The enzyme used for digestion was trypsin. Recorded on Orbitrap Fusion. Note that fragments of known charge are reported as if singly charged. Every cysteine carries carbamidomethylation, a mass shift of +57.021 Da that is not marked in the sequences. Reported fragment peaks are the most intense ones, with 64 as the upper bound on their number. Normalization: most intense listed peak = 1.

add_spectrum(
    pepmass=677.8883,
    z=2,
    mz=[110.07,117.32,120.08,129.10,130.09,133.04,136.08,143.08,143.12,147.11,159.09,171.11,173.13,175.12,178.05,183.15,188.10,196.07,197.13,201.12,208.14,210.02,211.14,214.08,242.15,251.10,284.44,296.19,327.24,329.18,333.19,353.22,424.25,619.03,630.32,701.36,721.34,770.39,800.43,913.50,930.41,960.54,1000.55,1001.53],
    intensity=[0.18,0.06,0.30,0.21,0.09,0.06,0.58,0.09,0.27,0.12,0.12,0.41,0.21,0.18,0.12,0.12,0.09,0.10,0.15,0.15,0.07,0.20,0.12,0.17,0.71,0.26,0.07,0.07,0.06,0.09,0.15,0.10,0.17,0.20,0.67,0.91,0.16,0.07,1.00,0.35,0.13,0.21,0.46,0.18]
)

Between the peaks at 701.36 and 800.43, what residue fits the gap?
Observed 99.07, residue mass 99.07, matched to valine (V).

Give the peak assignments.
y1: 175.12
y3: 333.19
y6: 630.32
y7: 701.36
y8: 800.43
y10: 1000.55
b2: 171.11
b3: 242.15
b5-18: 424.25
a2: 143.12
int LS-28: 173.13
int LS: 201.12

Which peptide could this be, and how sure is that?
GLALSLVAPAEASR (prob. 99%)

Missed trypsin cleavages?
There are none.

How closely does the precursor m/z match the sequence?
The m/z calculates to 677.8881, so the error is +0.3 ppm.